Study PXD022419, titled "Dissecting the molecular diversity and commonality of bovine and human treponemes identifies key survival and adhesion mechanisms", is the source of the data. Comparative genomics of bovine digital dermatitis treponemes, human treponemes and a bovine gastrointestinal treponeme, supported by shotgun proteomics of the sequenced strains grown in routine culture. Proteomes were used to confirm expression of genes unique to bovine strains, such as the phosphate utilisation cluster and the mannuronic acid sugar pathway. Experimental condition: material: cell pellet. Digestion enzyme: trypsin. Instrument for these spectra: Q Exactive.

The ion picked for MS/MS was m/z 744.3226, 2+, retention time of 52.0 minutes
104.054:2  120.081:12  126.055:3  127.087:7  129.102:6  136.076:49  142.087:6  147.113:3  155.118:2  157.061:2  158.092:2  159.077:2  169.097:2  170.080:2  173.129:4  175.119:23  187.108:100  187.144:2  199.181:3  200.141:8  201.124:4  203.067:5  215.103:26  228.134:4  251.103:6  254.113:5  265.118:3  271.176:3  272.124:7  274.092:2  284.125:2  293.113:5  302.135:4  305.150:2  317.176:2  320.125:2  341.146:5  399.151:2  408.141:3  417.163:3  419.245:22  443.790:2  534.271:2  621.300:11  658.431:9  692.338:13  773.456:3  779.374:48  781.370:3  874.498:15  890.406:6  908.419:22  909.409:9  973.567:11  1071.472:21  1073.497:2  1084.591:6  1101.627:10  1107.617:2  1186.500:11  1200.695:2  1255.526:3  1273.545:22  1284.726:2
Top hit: DVSDYESASDMLR, probability 0.99
Error: +4.1 ppm | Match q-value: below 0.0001 | From protein: Ribokinase (rbsK, A0AA87TEX2) | Position in protein: 196-208 | Measured neutral mass: 1486.631 Da
Marked peaks: 187.108 -> a2 | 136.076 -> imm Y | 779.374 -> y7 | 215.103 -> b2 | 175.119 -> y1 | 908.419 -> y8 | 419.245 -> y3 | 1273.545 -> y11 | 1071.472 -> y9 | 692.338 -> y6 | 621.300 -> y5 | 1186.500 -> y10 | 890.406 -> y8-H2O | 293.113 -> internal YE | 203.067 -> internal SD | 302.135 -> b3 | 271.176 -> y2-NH3 | 265.118 -> internal YE-CO | 417.163 -> b4 | 1255.526 -> y11-H2O | 408.141 -> internal DYE | 284.125 -> b3-H2O | 399.151 -> b4-H2O | 159.077 -> internal SA | 534.271 -> y4 | 104.054 -> imm M | 158.092 -> y1-NH3